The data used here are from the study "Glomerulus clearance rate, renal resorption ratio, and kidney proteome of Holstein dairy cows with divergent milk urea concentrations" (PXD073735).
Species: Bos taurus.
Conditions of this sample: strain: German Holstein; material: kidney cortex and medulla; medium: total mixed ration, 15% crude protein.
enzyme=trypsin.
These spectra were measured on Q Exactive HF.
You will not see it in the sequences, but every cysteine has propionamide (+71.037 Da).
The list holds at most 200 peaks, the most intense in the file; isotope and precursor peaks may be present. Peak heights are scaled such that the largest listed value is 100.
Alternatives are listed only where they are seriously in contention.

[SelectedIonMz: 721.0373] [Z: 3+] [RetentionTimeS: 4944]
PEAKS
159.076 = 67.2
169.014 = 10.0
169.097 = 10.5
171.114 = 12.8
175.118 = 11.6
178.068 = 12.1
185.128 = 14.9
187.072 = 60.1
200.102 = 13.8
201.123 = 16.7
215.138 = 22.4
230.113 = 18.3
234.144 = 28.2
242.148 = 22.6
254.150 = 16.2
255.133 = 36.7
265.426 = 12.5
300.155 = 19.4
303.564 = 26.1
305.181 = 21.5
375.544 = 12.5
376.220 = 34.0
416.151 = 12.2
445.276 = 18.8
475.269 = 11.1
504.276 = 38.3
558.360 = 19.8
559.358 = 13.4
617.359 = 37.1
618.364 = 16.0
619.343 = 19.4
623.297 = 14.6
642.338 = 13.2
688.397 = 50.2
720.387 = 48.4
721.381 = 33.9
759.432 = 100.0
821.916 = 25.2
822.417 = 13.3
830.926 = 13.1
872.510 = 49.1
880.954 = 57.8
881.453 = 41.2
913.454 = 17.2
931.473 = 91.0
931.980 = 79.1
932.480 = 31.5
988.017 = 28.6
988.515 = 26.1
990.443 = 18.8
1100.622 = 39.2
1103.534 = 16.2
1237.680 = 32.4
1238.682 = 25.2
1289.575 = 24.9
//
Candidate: N[+0.9840]ALTTQMYHDIIAALQAASK (good, 95%)
Mass error: +0.7 ppm | Bonds covered: 13 of 19 | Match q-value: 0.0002 | Source protein: Enoyl-CoA delta isomerase 2 (ECI2, A0AAA9TZC7) | Protein positions: 161-180 | Protein's organism: Bos taurus | Measured neutral mass: 2160.090 Da
Peaks accounted for: 234.144 (y2), 305.181 (y3), 376.220 (y4), 504.276 (y5), 617.359 (y6), 688.397 (y7), 759.432 (y8), 872.510 (y9), 1100.622 (y11), 1237.680 (y12), 619.343 (y12(2+)), 880.954 (y16(2+)), 931.473 (y17(2+)), 988.017 (y18(2+)), 187.072 (b2), 300.155 (b3), 1289.575 (b11), 821.916 (y15-NH3(2+)), 159.076 (a2), 185.128 (internal AL), 200.102 (internal QA), 215.138 (internal LT), 230.113 (internal TQ), 242.148 (internal LQ), 416.151 (internal YHD), 618.364 (y6 isotope), 822.417 (y15-NH3(2+) isotope), 881.453 (y16(2+) isotope), 931.980 (y17(2+) isotope), 932.480 (y17(2+) 2nd isotope), 988.515 (y18(2+) isotope), 1238.682 (y12 isotope)